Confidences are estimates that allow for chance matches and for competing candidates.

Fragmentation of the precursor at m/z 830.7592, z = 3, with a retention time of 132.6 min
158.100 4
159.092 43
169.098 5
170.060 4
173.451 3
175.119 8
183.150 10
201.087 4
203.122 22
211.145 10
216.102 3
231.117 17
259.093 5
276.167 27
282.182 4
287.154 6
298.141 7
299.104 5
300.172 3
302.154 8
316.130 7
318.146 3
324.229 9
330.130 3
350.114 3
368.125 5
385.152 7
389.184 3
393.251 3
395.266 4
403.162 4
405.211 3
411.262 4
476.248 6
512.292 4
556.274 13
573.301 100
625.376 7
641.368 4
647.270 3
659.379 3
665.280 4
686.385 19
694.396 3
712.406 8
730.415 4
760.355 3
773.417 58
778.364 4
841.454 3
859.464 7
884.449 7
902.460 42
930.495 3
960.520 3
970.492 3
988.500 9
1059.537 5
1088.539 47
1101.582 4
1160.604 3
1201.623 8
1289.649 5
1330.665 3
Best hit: MVAPILSFTAEEIWESLPAETR (prob. 50%); or MVAPILSFTAEEIWESIPAETR (prob. 50%)
The sequence fits with Ile and with Leu.
Precursor neutral mass: 2489.256 Da
Explained peaks (first sequence):
  159.092 Imm-W
  169.098 int(AP)
  175.119 y1
  183.150 int(PI-CO)
  201.087 int(AE)
  203.122 a2
  211.145 int(PI)
  231.117 b2
  259.093 int(EE)
  276.167 y2
  282.182 int(API)
  287.154 y5++
  298.141 int(PAE)
  300.172 int(IW)
  302.154 b3
  316.130 int(WE)
  324.229 int(PIL)
  330.130 int(AEE)
  385.152 int(WES-H2O)
  395.266 int(APIL)
  403.162 int(WES)
  405.211 y3
  411.262 int(PILS)
  476.248 y4
  512.292 b5
  556.274 y5-NH3
  573.301 y5
  625.376 b6
  659.379 int(PILSFT)
  686.385 y6
  694.396 b7-H2O
  712.406 b7
  773.417 y7
  884.449 y8-H2O
  902.460 y8
  960.520 b9
  1088.539 y9
  1160.604 b11
  1201.623 y10
  1289.649 b12
  1330.665 y11

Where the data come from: The sample is from Fusobacterium nucleatum subsp. nucleatum ATCC 23726. Sample details: strain: ATCC 23726; material: cells; genome: NZ_CP028109.1. Proteolysis was carried out with trypsin. The measurements used Orbitrap Fusion as the mass spectrometer and HCD for fragmentation.